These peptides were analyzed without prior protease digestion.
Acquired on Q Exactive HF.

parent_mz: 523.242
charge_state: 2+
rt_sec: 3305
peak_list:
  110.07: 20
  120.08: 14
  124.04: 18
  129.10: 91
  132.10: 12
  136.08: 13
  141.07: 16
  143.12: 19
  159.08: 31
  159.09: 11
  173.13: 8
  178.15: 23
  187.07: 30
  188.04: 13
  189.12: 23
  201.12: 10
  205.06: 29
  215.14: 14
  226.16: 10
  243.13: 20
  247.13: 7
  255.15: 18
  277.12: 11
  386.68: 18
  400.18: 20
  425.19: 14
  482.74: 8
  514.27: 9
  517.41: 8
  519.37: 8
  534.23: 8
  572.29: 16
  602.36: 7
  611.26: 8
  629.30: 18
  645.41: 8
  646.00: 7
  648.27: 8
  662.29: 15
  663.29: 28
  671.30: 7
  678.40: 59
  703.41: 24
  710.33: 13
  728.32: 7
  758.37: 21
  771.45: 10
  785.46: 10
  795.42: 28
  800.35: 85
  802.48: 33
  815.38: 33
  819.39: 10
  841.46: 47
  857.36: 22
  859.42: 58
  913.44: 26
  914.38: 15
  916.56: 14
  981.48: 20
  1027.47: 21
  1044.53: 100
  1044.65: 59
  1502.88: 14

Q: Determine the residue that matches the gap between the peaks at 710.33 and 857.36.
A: The interval measures 147.03 and matches methionine (M) with oxidation, residue mass 147.04.

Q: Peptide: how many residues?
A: Its length is 9 residues.

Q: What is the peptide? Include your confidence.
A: GETWHVM[Oxidation]GI
How sure: 99%

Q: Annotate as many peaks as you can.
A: 110.07 -> imm. H, 132.10 -> y1, 159.08 -> a2, 159.09 -> imm. W, 187.07 -> b2, 189.12 -> y2, 572.29 -> y5, 611.26 -> b5, 710.33 -> b6, 758.37 -> y6, 795.42 -> y7-CH4SO, 857.36 -> b7, 859.42 -> y7, 914.38 -> b8

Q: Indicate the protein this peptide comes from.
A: D-3-phosphoglycerate dehydrogenase (PHGDH, O43175), residues 503 to 511.

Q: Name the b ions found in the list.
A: b2, b5, b6, b7 and b8.